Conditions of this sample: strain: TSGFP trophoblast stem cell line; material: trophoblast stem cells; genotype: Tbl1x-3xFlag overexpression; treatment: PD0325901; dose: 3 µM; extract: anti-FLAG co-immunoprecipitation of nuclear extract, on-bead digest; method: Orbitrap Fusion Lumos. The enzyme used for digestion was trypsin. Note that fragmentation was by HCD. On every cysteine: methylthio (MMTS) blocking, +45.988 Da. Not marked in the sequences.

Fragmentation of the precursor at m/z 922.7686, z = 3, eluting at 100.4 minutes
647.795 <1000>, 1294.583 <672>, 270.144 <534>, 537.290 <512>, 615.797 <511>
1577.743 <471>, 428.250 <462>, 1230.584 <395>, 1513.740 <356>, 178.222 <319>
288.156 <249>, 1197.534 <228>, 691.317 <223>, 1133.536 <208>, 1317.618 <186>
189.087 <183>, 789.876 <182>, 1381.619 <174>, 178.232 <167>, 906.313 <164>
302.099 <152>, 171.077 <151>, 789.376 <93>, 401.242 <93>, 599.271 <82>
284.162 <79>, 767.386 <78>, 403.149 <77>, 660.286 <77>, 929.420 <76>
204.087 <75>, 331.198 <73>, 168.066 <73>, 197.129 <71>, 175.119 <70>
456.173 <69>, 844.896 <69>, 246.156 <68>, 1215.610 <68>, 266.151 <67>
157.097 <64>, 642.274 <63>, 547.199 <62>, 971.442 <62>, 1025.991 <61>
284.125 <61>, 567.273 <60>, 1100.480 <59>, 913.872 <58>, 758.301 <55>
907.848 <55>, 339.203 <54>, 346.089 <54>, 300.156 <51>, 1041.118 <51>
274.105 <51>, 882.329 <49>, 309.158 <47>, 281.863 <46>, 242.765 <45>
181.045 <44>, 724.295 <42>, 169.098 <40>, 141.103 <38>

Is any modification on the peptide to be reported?
Affirmative: oxidation on M20.

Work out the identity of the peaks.
175.119 -> y1+, 246.156 -> y2+, 537.290 -> y5+, 767.386 -> y7+, 971.442 -> y9+, 1100.480 -> y10+, 1197.534 -> y11+, 599.271 -> y11++, 1294.583 -> y12+, 647.795 -> y12++, 1381.619 -> y13+, 691.317 -> y13++, 1577.743 -> y15+, 789.376 -> y15++, 189.087 -> b2+, 288.156 -> b3+, 401.242 -> b4+, 1133.536 -> y11-CH4SO+, 567.273 -> y11-CH4SO++, 1230.584 -> y12-CH4SO+, 615.797 -> y12-CH4SO++, 1317.618 -> y13-CH4SO+, 1513.740 -> y15-CH4SO+, 844.896 -> y16-H2O++, 171.077 -> b2-H2O+, 270.144 -> b3-H2O+, 929.420 -> b10-H2O+, 197.129 -> internal PV, 266.151 -> internal PVS-H2O, 284.125 -> internal PEG, 284.162 -> internal PVS, 300.156 -> internal DAI, 403.149 -> internal SEDA

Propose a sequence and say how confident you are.
TSVLGSSEDAIEPVSPPEGM[+15.9949]TEPGHAR (99%)

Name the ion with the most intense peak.
You are looking at y12++ at m/z 647.795, which corresponds to the last 12 residues (PPEGMTEPGHAR), charge 2+.

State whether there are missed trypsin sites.
Missed cleavages: none.